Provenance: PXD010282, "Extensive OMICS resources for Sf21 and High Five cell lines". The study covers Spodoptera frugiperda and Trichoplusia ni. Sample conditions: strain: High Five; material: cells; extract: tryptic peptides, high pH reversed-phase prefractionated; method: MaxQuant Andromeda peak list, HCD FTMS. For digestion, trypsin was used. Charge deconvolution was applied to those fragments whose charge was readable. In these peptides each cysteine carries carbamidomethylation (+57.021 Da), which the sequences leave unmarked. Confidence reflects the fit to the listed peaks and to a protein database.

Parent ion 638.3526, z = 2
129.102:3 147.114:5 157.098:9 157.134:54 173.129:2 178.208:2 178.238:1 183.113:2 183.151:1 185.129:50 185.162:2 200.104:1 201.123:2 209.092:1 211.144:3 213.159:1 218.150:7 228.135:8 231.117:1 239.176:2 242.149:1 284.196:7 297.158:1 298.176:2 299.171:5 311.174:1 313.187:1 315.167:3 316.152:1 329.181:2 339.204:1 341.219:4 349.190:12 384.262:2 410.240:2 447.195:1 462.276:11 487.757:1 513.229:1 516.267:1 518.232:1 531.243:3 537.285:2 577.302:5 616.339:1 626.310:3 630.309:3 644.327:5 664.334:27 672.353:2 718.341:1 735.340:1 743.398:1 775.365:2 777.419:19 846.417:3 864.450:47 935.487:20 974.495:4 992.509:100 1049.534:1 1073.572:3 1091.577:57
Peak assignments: 129.10: y1-H2O+ | 147.11: y1+ | 157.10: internal-VG | 157.13: a2+ | 185.13: b2+ | 201.12: y2-NH3+ | 213.16: internal-IV | 218.15: y2+ | 228.14: internal-VGA | 284.20: b3+ | 315.17: internal-VGAS | 316.15: internal-LSD | 329.18: internal-GASL | 341.22: b4+ | 349.19: y3+ | 462.28: y4+ | 487.76: y10-H2O++ | 537.29: y11-H2O++ | 577.30: y5+ | 664.33: y6+ | 777.42: y7+ | 864.45: y8+ | 935.49: y9+ | 974.50: y10-H2O+ | 992.51: y10+ | 1073.57: y11-H2O+ | 1091.58: y11+
Suggested sequence: AIVGASLSDIMAK [confident, 99%]
PTMs: none | Formula: C55H98N14O18S | Calculated mass: 1274.6904 Da | Precursor error: +0.2 ppm | Intensity explained: 88% | Precursor neutral mass: 1274.691 Da